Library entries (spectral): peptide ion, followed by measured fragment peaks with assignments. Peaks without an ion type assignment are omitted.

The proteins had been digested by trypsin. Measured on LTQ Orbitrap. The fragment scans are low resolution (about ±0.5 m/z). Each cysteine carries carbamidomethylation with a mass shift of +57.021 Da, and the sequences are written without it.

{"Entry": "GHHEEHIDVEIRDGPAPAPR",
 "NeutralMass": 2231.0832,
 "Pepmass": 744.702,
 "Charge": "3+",
 "peak_mz": [314.33,525.65,639.46,665.58,666.54,680.47,696.97,821.99,886.79,951.26,955.36,1019.90,1183.59,1184.58],
 "ab": [8,43,36,17,9,100,6,9,14,31,14,61,11,8],
 "ann": ["b3-H2O","y10(2+)","y12(2+)","y7","y7 M+1","y18(3+)","y13(2+)","y15(2+)","y16(2+)","y17(2+)","b8","y18(2+)","b10","b10 M+1"]}
Certainty: 0.99